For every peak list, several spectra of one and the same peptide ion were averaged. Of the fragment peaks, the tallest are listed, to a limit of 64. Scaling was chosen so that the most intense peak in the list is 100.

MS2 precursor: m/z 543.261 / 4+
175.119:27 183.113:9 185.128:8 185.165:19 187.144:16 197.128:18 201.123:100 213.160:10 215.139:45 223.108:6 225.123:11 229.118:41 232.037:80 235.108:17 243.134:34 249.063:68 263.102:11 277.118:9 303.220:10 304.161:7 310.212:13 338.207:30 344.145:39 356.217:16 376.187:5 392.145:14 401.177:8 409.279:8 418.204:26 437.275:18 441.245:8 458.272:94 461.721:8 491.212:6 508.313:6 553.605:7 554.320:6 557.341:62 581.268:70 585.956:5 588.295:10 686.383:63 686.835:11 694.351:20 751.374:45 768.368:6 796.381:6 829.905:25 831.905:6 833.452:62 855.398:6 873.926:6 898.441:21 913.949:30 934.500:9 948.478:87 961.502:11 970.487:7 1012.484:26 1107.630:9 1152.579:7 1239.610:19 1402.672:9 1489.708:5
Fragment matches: 175.119 y1; 215.139 a2; 225.123 b2-H2O; 243.134 b2; 304.161 y2; 338.207 b3-H2O; 356.217 b3; 376.187 y6(2+); 401.177 y3-NH3; 418.204 y3; 437.275 b4-H2O; 508.313 b5-H2O; 581.268 y4; 686.835 y11-H3PO4(2+); 694.351 y5; 751.374 y6; 898.441 y7; 1012.484 y8
Hits:
1. ELIVASSYS(+79.97)KNFGLYNER [outside chance]
2. ELIVASSY(+79.97)SKNFGLYNER [outside chance]
3. ELIVASS(+79.97)YSKNFGLYNER [outside chance]
4. ELIVAS(+79.97)SYSKNFGLYNER [outside chance]
Protein's organism: Escherichia coli

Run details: Origin (species): Escherichia coli. Note that fragmentation was by HCD.